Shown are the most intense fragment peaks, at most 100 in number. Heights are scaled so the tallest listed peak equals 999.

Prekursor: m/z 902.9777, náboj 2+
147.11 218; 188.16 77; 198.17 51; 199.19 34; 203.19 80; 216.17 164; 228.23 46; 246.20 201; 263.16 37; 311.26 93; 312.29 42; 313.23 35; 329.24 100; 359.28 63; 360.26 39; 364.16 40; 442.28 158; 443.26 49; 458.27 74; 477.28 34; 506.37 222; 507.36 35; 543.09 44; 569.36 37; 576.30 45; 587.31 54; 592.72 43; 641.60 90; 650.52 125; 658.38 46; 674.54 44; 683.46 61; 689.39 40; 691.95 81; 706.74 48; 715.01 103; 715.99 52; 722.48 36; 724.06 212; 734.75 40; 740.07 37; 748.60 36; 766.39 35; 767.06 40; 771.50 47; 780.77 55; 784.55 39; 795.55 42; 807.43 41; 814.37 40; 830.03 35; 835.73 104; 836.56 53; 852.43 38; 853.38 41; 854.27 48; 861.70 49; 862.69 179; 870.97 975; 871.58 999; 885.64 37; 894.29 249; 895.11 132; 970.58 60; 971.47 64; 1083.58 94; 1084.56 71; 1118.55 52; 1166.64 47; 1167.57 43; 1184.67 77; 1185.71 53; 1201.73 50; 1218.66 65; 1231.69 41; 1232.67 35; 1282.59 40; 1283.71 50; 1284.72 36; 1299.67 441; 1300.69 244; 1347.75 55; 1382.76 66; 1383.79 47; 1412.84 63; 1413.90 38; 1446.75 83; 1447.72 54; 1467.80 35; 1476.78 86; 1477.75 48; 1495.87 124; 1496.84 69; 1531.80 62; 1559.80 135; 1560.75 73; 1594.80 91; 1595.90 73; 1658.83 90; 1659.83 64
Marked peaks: y1 +K (147.11); y2 +V (246.20); y3 +L (359.28); y4 +M(+15.99) (506.37); y6 +TD (722.48); y10 (1218.66); y11 +E (1347.75); y12 +E (1476.78); y13²⁺ +I (795.55); b2 +NT (216.17); b3 +I (329.24); b4 +E (458.27); b5 +E (587.31); b7 +LN (814.37); b8 +R (970.58); b9 +L (1083.58); b10 +T (1184.67); b11 +D (1299.67); b11²⁺ (650.52); b12 +M(+15.99) (1446.75); b12²⁺ (724.06); b13 +L (1559.80); b14 +V (1658.83); y2-H2O (228.23); y10-NH3 (1201.73); b2-H2O (198.17); b3-H2O (311.26); b5-H2O (569.36); b6-NH3 (683.46); b10-H2O (1166.64); b11-NH3 (1282.59); b12-H2O²⁺ (715.01); a2 (188.16); a13 (1531.80); p-H2O²⁺ (894.29); y4 isotope (507.36); b9 isotope (1084.56); b10 isotope (1185.71); b11 isotope (1300.69); b12 isotope (1447.72); y12 isotope (1477.75); b13 isotope (1560.75); b14 isotope (1659.83)
ID: NTIEELNRLTDM(+15.99)LVK (0.99)
Elemental formula: C76H133N21O27S | Share of listed intensity explained: 46%

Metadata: Sample details: material: plasma extracellular vesicles. The digestion used trypsin. Note that the data were acquired on Orbitrap Fusion Lumos with HCD fragmentation. Fragment tolerance: 0.5 m/z.